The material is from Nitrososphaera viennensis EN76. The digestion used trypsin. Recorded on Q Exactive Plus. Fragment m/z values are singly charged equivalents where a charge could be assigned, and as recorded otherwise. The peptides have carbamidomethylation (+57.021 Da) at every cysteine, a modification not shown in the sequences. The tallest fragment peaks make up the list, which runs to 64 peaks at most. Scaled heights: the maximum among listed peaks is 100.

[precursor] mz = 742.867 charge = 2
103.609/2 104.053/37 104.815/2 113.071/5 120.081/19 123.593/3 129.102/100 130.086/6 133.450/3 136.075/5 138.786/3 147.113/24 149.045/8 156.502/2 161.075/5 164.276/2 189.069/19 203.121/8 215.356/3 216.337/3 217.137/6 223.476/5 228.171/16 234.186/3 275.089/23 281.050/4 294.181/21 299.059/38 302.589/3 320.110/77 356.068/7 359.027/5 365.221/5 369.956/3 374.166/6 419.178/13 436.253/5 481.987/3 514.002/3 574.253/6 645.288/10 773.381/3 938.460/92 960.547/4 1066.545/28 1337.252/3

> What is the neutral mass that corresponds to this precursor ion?
1483.719 Da, obtained as 2 × (m/z − 1.00728).

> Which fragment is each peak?
m/z 104.053: Imm-M
m/z 120.081: Imm-F
m/z 129.102: y1-H2O
m/z 130.086: y1-NH3
m/z 147.113: y1
m/z 161.075: a2
m/z 189.069: b2
m/z 228.171: internal VK
m/z 294.181: y2
m/z 320.110: b3
m/z 365.221: y3
m/z 419.178: b4
m/z 436.253: y4
m/z 574.253: internal PFEEA
m/z 645.288: internal PFEEAA
m/z 773.381: b7-H2O
m/z 938.460: y8

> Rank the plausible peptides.
GMMVKPFEEAAFK - 0.99

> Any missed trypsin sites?
No.

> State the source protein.
peptidylprolyl isomerase (NVIE_018580, A0A060HKV3), residues 57 to 69.

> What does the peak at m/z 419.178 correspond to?
Peak at m/z 419.178, assigned b4: the first 4 residues (GMMV), charge 1+.